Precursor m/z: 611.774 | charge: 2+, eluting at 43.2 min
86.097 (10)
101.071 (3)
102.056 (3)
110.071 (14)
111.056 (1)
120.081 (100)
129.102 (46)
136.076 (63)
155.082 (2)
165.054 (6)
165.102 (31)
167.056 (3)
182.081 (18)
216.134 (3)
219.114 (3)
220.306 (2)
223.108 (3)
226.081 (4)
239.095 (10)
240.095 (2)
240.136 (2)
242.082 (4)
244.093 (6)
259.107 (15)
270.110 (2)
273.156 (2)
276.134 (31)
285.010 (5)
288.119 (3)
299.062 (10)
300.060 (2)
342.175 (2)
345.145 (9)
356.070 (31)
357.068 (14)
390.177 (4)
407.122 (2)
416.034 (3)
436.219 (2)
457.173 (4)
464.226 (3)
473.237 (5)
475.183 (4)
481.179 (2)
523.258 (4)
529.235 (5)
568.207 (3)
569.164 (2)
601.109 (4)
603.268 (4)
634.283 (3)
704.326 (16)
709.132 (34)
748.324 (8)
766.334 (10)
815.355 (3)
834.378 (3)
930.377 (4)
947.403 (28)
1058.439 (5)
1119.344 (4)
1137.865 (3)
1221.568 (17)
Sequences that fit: {"FQNESGSKYY": 0.99}
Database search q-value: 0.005
From protein: Serine/threonine-protein kinase D3 (PRKD3, O94806)
Location: 448-457
Taxon: Homo sapiens
Measured neutral mass: 1221.533 Da
Residues whose order the peaks leave open: F1-Q2, S5-S7
Ions assigned:
182.08 → y1
345.15 → y2
473.24 → y3
704.33 → y6
947.40 → y8
276.13 → b2
390.18 → b3
815.36 → y7-H2O
930.38 → y8-NH3
1058.44 → y9-NH3
529.24 → y9-H2O 2+
259.11 → b2-NH3
216.13 → int SK
226.08 → int NE-H2O
244.09 → int NE
273.16 → int GSK
436.22 → int GSKY
101.07 → immonium Q
102.06 → immonium E
120.08 → immonium F
136.08 → immonium Y

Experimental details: Species sampled: Homo sapiens. The sample: extract: MHC class I immunoprecipitated peptides. Prep note: protease digestion skipped. The instrument was orbitrap.